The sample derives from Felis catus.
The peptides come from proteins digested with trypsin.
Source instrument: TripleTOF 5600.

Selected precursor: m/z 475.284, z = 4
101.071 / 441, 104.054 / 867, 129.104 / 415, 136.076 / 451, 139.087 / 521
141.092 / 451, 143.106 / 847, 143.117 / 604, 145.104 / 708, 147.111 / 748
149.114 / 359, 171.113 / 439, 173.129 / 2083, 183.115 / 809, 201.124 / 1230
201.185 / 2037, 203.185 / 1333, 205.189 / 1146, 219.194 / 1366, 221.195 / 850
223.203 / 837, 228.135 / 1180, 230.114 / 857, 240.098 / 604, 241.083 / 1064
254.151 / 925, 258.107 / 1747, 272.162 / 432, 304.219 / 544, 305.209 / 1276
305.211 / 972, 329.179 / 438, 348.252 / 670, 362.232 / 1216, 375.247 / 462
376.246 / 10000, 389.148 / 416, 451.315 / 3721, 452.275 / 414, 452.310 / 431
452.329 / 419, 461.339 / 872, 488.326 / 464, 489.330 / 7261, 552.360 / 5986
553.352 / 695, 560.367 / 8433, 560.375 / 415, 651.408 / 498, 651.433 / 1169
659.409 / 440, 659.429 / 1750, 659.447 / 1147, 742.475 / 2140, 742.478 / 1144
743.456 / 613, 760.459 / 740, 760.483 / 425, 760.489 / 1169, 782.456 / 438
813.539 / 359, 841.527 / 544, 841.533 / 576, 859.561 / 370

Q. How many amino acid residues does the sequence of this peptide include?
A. A total of 12 residues.

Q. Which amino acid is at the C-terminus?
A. Lysine, K.

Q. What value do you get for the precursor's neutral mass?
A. A neutral mass of 1897.107 Da follows from (m/z − 1.00728) × 4.

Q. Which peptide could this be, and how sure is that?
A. {"[+304.2054]-AIAVTVQEMVTK[+304.2054]": 0.99}

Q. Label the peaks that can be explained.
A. [(451.315, "y1"), (552.360, "y2"), (651.433, "y3"), (782.456, "y4"), (376.246, "b1"), (489.330, "b2"), (560.367, "b3"), (659.447, "b4"), (760.489, "b5"), (859.561, "b6"), (742.478, "b5-H2O"), (841.533, "b6-H2O"), (348.252, "a1"), (461.339, "a2"), (143.117, "AV-CO internal"), (171.113, "AV internal"), (173.129, "VT-CO internal"), (201.124, "VT internal"), (228.135, "VQ internal"), (230.114, "QE-CO internal"), (240.098, "QE-H2O internal"), (258.107, "QE internal"), (329.179, "TVQ internal"), (389.148, "QEM internal"), (101.071, "imm. Q"), (104.054, "imm. M"), (305.211, "whole tag")]

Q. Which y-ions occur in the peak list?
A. y1, y2, y3 and y4.

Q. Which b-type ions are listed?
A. b1, b2, b3, b4, b5 and b6.

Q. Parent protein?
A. Talin 1 (TLN1, A0ABI7X3Y4), residues 1880 to 1891.

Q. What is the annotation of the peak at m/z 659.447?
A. m/z 659.447 = b4; the first 4 residues (AIAV), charge 1+.